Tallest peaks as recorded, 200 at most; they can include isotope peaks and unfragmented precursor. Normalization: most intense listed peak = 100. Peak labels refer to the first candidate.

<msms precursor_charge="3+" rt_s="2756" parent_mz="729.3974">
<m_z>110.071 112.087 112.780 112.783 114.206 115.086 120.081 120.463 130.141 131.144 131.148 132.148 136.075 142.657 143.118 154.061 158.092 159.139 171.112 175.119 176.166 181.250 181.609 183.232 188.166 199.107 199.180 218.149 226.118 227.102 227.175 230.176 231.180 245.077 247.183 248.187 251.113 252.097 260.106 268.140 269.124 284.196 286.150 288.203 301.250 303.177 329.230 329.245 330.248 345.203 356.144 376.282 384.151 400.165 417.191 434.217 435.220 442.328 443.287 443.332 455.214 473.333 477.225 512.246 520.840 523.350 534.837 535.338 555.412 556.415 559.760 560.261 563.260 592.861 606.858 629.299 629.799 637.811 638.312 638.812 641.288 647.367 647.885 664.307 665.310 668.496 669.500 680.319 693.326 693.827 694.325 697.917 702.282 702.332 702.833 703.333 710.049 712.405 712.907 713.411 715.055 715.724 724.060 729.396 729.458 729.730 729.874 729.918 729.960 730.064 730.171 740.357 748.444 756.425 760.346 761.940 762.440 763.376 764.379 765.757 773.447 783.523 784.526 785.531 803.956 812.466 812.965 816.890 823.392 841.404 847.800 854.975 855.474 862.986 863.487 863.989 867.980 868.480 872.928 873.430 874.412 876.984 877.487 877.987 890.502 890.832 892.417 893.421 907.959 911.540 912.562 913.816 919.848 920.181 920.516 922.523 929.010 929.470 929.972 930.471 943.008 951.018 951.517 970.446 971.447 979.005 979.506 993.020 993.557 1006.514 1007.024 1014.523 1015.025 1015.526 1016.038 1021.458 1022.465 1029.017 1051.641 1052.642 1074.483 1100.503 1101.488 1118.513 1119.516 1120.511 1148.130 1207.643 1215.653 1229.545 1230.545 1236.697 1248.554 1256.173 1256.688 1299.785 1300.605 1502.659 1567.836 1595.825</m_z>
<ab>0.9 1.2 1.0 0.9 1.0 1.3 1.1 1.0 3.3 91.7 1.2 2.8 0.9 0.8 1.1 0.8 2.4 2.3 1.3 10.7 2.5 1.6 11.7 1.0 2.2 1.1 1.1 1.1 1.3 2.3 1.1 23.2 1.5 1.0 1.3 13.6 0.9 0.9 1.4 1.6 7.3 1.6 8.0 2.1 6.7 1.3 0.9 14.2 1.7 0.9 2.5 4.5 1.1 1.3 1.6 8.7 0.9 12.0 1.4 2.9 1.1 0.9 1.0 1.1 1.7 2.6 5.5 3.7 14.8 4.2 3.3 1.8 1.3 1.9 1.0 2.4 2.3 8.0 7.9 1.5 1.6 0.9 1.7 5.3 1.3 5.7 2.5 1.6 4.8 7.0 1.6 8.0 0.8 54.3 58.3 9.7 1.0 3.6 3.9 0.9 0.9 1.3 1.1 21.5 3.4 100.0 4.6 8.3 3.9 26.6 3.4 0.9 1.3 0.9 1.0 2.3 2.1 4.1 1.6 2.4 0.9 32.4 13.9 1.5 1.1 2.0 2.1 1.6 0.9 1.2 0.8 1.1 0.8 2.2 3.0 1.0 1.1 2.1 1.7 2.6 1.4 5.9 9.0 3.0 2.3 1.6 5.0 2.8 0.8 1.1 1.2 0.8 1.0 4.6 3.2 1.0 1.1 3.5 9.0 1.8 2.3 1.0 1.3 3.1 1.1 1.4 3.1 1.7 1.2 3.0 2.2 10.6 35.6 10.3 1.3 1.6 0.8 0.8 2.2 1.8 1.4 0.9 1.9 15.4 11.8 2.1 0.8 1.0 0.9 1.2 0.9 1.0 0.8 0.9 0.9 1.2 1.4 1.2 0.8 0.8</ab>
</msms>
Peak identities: immonium R-NH3 (112.09) | tag reporter (130.14) | tag reporter (131.14) | tag reporter (131.15) | tag reporter M+1 (132.15) | y(1)-NH3 (158.09) | y(1) (175.12) | internal PE-CO (199.11) | internal LL-CO (199.18) | internal PE (227.10) | internal LL (227.18) | internal DE (245.08) | internal MQ (260.11) | y(2)-NH3 (286.15) | y(2) (303.18) | b(1) (329.25) | b(1) M+1 (330.25) | internal PEE (356.14) | y(3)-NH3 (417.19) | y(3) (434.22) | y(3) M+1 (435.22) | b(2) (442.33) | b(2) M+1 (443.33) | internal PEEV (455.21) | internal ERPE (512.25) | b(7)^2 (534.84) | b(7)^2 M+1 (535.34) | b(3) (555.41) | b(3) M+1 (556.42) | y(9)^2 (559.76) | y(9)^2 M+1 (560.26) | y(4) (563.26) | y(10)-NH3^2 (629.30) | y(10)-NH3^2 M+1 (629.80) | y(10)^2 (637.81) | y(10)^2 M+1 (638.31) | y(10)^2 M+2 (638.81) | b(9)^2 (647.89) | y(5) (664.31) | y(5) M+1 (665.31) | b(4) (668.50) | b(4) M+1 (669.50) | y(11)-H2O^2 (693.33) | y(11)-NH3^2 (693.83) | y(11)-NH3^2 M+1 (694.33) | y(11)^2 (702.33) | y(11)^2 M+1 (702.83) | y(11)^2 M+2 (703.33) | b(10)^2 (712.41) | b(10)^2 M+1 (712.91) | b(10)^2 M+2 (713.41) | parent^3 (729.40) | b(11)^2 (761.94) | b(11)^2 M+1 (762.44) | y(6) (763.38) | y(6) M+1 (764.38) | b(5) (783.52) | b(5) M+1 (784.53) | b(5) M+2 (785.53) | b(12)-NH3^2 (803.96) | b(12)^2 (812.47) | b(12)^2 M+1 (812.97) | b(13)-H2O^2 (867.98) | b(13)-NH3^2 (868.48) | y(14)^2 (872.93) | y(14)^2 M+1 (873.43) | y(7)-H2O (874.41) | b(13)^2 (876.98) | b(13)^2 M+1 (877.49) | b(13)^2 M+2 (877.99) | y(7) (892.42) | y(7) M+1 (893.42) | b(6) (912.56) | y(15)^2 (929.47) | b(15)^2 (1006.51) | b(15)^2 M+1 (1007.02) | y(8) (1021.46) | y(8) M+1 (1022.47) | b(7)-NH3 (1051.64) | b(7)-NH3 M+1 (1052.64) | y(9)-H2O (1100.50) | y(9)-NH3 (1101.49) | y(9) (1118.51) | y(9) M+1 (1119.52) | y(9) M+2 (1120.51)
ID: (+229.16)-VLLIDERPEEVTEMQR [99%]
Calculated mass: 2185.1616 Da
Explained intensity: 57%
Bond coverage: 15 of 15
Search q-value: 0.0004
Protein match: Transcription termination factor Rho (rho, P0AG32)
Residues: 206-221
Protein's organism: Escherichia coli
Specificity: one end was not made by the enzyme
Residues the ladder does not order: none

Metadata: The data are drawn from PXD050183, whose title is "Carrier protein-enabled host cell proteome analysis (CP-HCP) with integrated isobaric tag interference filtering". Sampled organism(s): Escherichia coli. DH5-alpha E. coli grown in LB, lysed, trypsin-digested, TMT-labelled and multiplexed with varying carrier proteome and BSA; analysed on Orbitrap Fusion by data-dependent MS2 or SPS-MS3 with real-time search. Experimental condition: strain: DH5-alpha; material: cell lysate digest; medium: LB broth. Enzyme used for proteolysis: trypsin. Instrument: Orbitrap Fusion, HCD.